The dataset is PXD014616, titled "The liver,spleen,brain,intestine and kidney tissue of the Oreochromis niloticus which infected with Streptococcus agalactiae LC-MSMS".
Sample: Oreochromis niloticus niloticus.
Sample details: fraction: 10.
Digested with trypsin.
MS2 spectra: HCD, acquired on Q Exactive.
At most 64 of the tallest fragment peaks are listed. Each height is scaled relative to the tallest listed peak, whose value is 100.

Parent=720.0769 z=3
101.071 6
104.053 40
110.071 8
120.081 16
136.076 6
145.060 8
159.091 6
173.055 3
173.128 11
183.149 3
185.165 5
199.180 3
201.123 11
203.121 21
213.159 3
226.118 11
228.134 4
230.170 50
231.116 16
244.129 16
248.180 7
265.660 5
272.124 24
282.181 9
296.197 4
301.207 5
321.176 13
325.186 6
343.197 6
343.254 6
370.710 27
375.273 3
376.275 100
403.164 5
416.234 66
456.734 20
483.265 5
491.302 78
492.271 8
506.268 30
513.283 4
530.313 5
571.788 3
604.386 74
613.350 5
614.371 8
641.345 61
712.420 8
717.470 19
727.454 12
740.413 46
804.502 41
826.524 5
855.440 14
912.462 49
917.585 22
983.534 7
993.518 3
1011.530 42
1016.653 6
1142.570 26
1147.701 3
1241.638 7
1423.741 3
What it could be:
1. [TMT6plex]-ADPQVN[Deamidated]GVMVLSLLDK[TMT6plex] | firm
Mods: a TMT 6/10/11-plex tag on the N-terminus, deamidation on N6 and a TMT 6/10/11-plex tag on K16
Chemical formula: C90[13C]8H166N20[15N]2O29S
Error: -1.5 ppm
Intensity explained: 80%
Order not fixed by the main ion series: none
Fragment annotation: {"y1": 376.28, "y2": 491.30, "y3": 604.39, "y4": 717.47, "y5": 804.50, "y6": 917.59, "y7": 1016.65, "y8": 1147.70, "b1": 301.21, "b2": 416.23, "b3": 513.28, "b4": 641.35, "b5": 740.41, "b6": 855.44, "b7": 912.46, "b8": 1011.53, "b9": 1142.57, "b10": 1241.64, "b8-H2O": 993.52, "b12-H2O": 1423.74, "a4": 613.35, "a5": 712.42, "a8": 983.53, "internal-N[Deamidated]G-CO": 145.06, "internal-N[Deamidated]G": 173.06, "internal-LS-CO": 173.13, "internal-VL-CO": 185.17, "internal-LS": 201.12, "internal-VM-CO": 203.12, "internal-VL": 213.16, "internal-PQ": 226.12, "internal-QV": 228.13, "internal-VM": 231.12, "internal-VN[Deamidated]G": 272.12, "internal-PQV": 325.19, "internal-N[Deamidated]GVM": 403.16, "Imm-Q": 101.07, "Imm-M": 104.05, "cleaved tag": 230.17}